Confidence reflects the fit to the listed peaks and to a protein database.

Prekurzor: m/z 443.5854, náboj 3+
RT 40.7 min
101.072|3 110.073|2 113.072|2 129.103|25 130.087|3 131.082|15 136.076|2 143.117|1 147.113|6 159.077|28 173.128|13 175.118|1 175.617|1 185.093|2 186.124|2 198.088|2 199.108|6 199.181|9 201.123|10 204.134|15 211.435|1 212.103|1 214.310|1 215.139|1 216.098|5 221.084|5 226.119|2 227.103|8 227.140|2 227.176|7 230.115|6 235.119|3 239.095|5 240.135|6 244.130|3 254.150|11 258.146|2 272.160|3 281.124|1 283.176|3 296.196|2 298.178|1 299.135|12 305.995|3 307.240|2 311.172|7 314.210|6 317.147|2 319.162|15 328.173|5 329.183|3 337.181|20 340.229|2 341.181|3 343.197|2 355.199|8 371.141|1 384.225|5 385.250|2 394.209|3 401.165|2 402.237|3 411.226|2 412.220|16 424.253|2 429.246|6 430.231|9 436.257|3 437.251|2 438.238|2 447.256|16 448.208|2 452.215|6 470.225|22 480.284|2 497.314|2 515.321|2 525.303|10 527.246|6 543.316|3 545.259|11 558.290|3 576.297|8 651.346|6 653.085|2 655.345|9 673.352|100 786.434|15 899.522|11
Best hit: TGASILIPEKDGK
Assignment confidence: very high
Other contenders: -
Modified residues: none
Share of listed intensity explained: 81%
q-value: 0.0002
Protein match: N-acetylmuramoyl-L-alanine amidase (CD630_07840, Q189Y1)
Residues: 197-209
Taxon: Clostridioides difficile
Fragment matches: 129.10: y1-H2O, 130.09: y1-NH3, 131.08: a2, 147.11: y1, 159.08: b2, 173.13: int. SI-CO, 186.12: y2-H2O, 198.09: int. GAS-H2O, 199.11: int. PE-CO, 199.18: int. IL-CO, 201.12: int. SI, 204.13: y2, 212.10: b3-H2O, 216.10: int. GAS, 227.10: int. PE, 227.18: int. IL, 230.12: b3, 240.14: int. EK-H2O, 244.13: int. KD, 254.15: int. ASI-H2O, 258.15: int. EK, 272.16: int. ASI, 296.20: int. SIL-H2O, 299.14: b4-H2O, 314.21: int. SIL, 317.15: b4, 319.16: y3, 328.17: y6-H2O++, 329.18: int. GASI, 337.18: y6++, 355.20: int. PEK, 402.24: a5, 412.22: b5-H2O, 429.25: y4-H2O, 430.23: b5, 447.26: y4, 470.23: int. PEKD, 515.32: a6, 525.30: b6-H2O, 527.25: int. PEKDG, 543.32: b6, 558.29: y5-H2O, 576.30: y5, 655.35: y6-H2O, 673.35: y6, 786.43: y7, 899.52: y8

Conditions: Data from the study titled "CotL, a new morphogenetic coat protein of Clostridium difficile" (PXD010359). Species: Clostridioides difficile 630. Recorded for this sample: strain: 630; material: spores; extract: total spore proteins, urea 8 M. Cleaved with trypsin. Note that the data were acquired on Q Exactive HF with HCD fragmentation.